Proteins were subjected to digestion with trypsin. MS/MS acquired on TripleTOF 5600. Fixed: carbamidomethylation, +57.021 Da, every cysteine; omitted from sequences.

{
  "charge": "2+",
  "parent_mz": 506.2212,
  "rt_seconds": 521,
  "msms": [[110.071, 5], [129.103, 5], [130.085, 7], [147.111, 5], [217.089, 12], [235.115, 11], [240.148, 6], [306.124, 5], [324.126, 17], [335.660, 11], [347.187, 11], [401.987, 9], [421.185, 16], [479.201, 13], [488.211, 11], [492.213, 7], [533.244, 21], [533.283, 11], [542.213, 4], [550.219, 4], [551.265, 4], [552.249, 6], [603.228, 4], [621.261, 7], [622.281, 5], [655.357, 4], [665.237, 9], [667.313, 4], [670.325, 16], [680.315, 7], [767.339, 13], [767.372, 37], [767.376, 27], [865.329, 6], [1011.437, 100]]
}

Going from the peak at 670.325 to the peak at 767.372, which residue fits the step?
Subtraction gives 97.047, which matches the residue mass of proline (P) (97.053).

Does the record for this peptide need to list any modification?
No modification to report.

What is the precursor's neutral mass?
1010.428 Da, found by subtracting 1.00728 from the m/z and multiplying the difference by 2.

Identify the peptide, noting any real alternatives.
  DEPHADAEK (prob. 0.99)

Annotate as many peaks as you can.
147.111: y1; 347.187: y3; 533.244: y5; 670.325: y6; 335.660: y6++; 767.372: y7; 479.201: b4; 550.219: b5; 665.237: b6; 865.329: b8; 129.103: y1-H2O; 130.085: y1-NH3; 324.126: b3-H2O; 217.089: a2; 1011.437: prec; 421.185: PHAD internal; 492.213: PHADA internal; 621.261: PHADAE internal; 110.071: H immonium

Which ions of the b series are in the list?
b4, b5, b6 and b8.